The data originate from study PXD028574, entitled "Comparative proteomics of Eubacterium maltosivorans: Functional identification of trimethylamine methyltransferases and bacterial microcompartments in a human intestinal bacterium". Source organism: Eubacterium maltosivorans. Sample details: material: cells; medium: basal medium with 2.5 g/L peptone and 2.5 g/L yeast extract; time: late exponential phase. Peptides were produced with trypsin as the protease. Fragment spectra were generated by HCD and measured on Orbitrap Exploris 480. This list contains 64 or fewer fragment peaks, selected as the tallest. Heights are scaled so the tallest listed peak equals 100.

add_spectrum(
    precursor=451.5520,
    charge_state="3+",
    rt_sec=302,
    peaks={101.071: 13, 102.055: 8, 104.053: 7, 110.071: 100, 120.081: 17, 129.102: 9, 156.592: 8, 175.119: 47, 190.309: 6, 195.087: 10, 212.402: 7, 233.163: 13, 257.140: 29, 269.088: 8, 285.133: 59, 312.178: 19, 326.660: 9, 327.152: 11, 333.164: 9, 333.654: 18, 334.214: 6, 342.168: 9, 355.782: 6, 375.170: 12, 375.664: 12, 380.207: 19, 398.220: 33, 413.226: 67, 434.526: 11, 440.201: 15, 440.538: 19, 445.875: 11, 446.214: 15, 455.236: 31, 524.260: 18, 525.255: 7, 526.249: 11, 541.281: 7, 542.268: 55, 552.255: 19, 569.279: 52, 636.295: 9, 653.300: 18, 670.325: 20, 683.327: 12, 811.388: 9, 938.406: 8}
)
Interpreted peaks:
ion	m/z
y(1) +R	175.119
y(2) +H	312.178
y(2) 2+	156.592
y(3) +T	413.226
y(4) +E	542.268
y(5) +Q	670.325
b(2) +HF	285.133
b(3) +L	398.220
b(4) +G	455.236
b(5) +N	569.279
b(6) +N	683.327
b(6) 2+	342.168
b(7) +Q	811.388
y(4)-H2O	524.260
y(5)-NH3	653.300
y(5)-H2O 2+	326.660
y(5)-NH3 2+	327.152
y(8)-NH3	938.406
y(9)-NH3 2+	526.249
b(3)-H2O	380.207
b(5)-NH3	552.255
b(6)-H2O 2+	333.164
b(6)-NH3 2+	333.654
a(2)	257.140
precursor-NH3 3+	445.875
imm Q	101.071
imm E	102.055
imm H	110.071
imm F	120.081
Top hit: HFLGNNQETHR - 99%
Chemical formula: C57H85N21O18 | Share of listed intensity explained: 80% | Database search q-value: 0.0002 | Taxon: Eubacterium maltosivorans | Observed mass: 1351.634 Da